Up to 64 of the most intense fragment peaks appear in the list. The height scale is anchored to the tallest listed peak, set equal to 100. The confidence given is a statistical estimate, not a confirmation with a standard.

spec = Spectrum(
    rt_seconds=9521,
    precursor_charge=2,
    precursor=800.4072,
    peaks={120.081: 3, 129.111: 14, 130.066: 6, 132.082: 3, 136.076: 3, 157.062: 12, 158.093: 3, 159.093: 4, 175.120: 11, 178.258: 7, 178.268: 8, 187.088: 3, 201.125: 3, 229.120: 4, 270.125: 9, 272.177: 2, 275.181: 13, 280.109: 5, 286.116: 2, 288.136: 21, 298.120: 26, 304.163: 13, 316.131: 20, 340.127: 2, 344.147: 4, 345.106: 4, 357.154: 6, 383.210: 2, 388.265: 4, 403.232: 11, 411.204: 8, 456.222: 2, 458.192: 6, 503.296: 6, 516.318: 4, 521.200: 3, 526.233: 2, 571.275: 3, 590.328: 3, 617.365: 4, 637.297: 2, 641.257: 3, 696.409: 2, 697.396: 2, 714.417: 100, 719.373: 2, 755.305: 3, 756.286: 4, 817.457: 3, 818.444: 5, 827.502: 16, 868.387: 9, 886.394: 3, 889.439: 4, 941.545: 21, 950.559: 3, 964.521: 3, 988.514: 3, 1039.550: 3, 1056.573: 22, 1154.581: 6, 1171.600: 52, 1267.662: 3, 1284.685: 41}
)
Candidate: EWLDDNLPTLVER [confident]
Error: +3.6 ppm
Explained intensity: 75%
Protein: Hypothetical conserved protein (RHE_CH01810, Q2K983)
Fragment assignments: 158.093 y1-NH3, 159.093 Imm-W, 175.120 y1, 201.125 int. LD-CO, 229.120 int. LD, 288.136 a2, 298.120 b2-H2O, 304.163 y2, 316.131 b2, 344.147 int. LDD, 345.106 int. DDN, 403.232 y3, 411.204 b3-H2O, 458.192 int. LDDN, 516.318 y4, 526.233 b4-H2O, 617.365 y5, 641.257 b5-H2O, 696.409 y6-H2O, 697.396 y6-NH3, 714.417 y6, 755.305 b6-H2O, 756.286 b6-NH3, 827.502 y7, 868.387 b7-H2O, 886.394 b7, 941.545 y8, 1039.550 y9-NH3, 1056.573 y9, 1154.581 y10-NH3, 1171.600 y10, 1267.662 y11-NH3, 1284.685 y11

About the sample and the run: In terms of species, the sample is from Rhizobium etli CFN 42. Conditions of this sample: strain: CFN42; material: bacteroids from root nodules; setting: symbiosis with Phaseolus vulgaris; time: 18 days post-inoculation. The protein sample was treated with trypsin for digestion. The instrument in this experiment was LTQ; ions were fragmented by HCD.